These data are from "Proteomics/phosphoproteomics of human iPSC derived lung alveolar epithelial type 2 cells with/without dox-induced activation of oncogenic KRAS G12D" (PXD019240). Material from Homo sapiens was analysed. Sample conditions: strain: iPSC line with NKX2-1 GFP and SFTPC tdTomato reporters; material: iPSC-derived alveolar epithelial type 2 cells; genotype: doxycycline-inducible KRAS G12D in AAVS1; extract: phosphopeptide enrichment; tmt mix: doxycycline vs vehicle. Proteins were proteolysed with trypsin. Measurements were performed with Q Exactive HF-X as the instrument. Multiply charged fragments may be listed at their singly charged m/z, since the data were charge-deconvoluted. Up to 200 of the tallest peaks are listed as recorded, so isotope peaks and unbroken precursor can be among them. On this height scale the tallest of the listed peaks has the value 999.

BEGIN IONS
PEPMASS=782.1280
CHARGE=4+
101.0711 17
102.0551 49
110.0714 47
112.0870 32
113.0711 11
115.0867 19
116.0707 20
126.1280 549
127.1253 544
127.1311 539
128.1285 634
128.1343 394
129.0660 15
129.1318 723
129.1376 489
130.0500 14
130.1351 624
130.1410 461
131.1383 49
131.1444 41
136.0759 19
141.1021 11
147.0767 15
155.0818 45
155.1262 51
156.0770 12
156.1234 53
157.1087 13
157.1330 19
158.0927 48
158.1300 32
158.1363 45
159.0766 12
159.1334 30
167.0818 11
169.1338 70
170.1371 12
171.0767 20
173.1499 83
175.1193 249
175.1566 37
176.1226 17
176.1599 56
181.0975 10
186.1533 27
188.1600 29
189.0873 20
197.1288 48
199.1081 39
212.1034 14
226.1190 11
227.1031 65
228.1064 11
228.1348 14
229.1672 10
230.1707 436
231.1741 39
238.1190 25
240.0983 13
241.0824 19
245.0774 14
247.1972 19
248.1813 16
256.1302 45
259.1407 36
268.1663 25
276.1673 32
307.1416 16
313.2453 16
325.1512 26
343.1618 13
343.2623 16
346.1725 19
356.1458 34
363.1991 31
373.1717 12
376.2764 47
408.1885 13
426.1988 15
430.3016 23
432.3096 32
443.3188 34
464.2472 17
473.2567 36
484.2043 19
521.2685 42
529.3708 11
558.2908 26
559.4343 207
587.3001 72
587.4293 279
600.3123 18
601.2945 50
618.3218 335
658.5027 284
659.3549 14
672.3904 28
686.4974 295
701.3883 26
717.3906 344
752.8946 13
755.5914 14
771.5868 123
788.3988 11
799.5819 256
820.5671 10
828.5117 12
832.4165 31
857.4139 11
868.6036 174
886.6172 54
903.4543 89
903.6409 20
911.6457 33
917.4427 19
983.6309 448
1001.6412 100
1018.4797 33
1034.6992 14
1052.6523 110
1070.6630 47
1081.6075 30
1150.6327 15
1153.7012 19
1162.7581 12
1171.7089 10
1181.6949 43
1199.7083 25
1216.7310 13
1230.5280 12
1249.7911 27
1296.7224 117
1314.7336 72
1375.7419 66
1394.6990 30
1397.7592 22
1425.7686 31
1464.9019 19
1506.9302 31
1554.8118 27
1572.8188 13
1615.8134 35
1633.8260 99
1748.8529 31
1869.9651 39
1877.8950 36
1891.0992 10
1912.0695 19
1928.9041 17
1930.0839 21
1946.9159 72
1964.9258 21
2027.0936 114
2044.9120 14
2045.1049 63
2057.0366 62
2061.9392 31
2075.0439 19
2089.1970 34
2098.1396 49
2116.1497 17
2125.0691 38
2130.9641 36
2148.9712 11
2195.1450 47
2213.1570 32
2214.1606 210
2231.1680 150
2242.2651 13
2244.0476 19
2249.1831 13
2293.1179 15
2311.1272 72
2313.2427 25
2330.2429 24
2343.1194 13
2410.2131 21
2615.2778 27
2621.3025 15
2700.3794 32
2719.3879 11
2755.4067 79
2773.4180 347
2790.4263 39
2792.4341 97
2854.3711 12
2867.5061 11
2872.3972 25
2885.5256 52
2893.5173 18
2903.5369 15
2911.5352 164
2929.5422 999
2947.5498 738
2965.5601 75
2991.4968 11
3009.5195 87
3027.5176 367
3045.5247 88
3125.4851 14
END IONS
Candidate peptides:
1. (+229.16)-K(+229.16)VLS(+79.97)DS(+79.97)EDEEK(+229.16)DADVPGTSTR: 99%
Monoisotopic mass: 3124.4823 Da
Precursor error: +0.2 ppm
Matched intensity: 58%
Bond coverage: 19 of 20
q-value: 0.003
From protein: PH-interacting protein (PHIP, Q8WWQ0)
Location: 1278-1298
Organism: Homo sapiens
Precursor neutral mass: 3124.483 Da
Order not fixed by the main ion series: S4-D5
Ions assigned:
- 175.1193: y1
- 276.1673: y2
- 363.1991: y3
- 464.2472: y4
- 521.2685: y5
- 618.3218: y6
- 717.3906: y7
- 832.4165: y8
- 903.4543: y9
- 1018.4797: y10
- 1375.7419: y11
- 752.8946: y12++
- 1633.8260: y13
- 1748.8529: y14
- 1877.8950: y15
- 2044.9120: y16
- 587.4293: b1
- 686.4974: b2
- 799.5819: b3
- 1081.6075: b5
- 157.1087: y1-H2O
- 158.0927: y1-NH3
- 259.1407: y2-NH3
- 346.1725: y3-NH3
- 600.3123: y6-H2O
- 601.2945: y6-NH3
- 1615.8134: y13-H2O
- 1946.9159: y16-H3PO4
- 2061.9392: y17-H3PO4
- 868.6036: b4-H3PO4
- 983.6309: b5-H3PO4
- 1150.6327: b6-H3PO4
- 1394.6990: b8-H3PO4
- 2125.0691: b12-H3PO4
- 2311.1272: b14-H3PO4
- 2410.2131: b15-H3PO4
- 559.4343: a1
- 658.5027: a2
- 771.5868: a3
- 3125.4851: precursor
- 238.1190: int PGT-H2O
- 256.1302: int PGT
- 343.1618: int PGTS
- 659.3549: int K(+229.16)DAD
- 102.0551: immonium E
- 112.0870: immonium R-NH3
- 230.1707: cleaved tag
- 126.1280: reporter
- 127.1253: reporter
- 127.1311: reporter
- 128.1285: reporter
- 128.1343: reporter
- 129.1318: reporter
- 129.1376: reporter
- 130.1351: reporter
- 130.1410: reporter
- 131.1383: reporter
- 131.1444: reporter
- 176.1226: y1 M+1
- 231.1741: cleaved tag M+1